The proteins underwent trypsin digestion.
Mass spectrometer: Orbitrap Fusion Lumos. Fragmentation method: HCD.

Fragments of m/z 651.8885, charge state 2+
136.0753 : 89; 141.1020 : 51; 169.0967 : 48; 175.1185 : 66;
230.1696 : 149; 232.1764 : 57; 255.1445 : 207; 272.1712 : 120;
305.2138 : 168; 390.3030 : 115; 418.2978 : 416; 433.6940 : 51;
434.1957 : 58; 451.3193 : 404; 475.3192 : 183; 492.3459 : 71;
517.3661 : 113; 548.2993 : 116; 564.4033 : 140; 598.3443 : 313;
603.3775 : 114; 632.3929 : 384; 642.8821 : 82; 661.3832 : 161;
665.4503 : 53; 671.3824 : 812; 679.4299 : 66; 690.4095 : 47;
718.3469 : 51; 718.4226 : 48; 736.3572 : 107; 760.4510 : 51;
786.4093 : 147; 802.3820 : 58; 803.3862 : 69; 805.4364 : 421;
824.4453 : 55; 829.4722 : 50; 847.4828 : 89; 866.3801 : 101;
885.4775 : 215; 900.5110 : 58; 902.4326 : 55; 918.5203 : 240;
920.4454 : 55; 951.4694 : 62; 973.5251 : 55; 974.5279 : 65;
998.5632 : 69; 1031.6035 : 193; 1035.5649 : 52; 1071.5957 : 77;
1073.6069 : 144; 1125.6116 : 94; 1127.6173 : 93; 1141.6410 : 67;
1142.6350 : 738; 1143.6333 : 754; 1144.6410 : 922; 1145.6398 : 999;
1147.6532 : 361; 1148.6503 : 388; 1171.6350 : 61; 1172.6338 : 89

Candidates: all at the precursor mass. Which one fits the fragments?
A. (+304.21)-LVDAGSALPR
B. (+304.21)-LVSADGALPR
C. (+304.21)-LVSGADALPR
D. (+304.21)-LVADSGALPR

The answer is (+304.21)-LVDAGSALPR, option A. Looking at matched b and y ions, we get 12 for A, 9 for B, 9 for C and 9 for D.

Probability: 99%
Peaks accounted for: y1+ 175.12; y2+ 272.17; y7+ 671.38; y8+ 786.41; y9+ 885.48; b1+ 418.30; b2+ 517.37; b3+ 632.39; b5+ 760.45; b6+ 847.48; b7+ 918.52; b8+ 1031.60; y2-NH3+ 255.14; b6-H2O+ 829.47; b7-H2O+ 900.51; a1+ 390.30; precursor-H2O++ 642.88; intact tag 305.21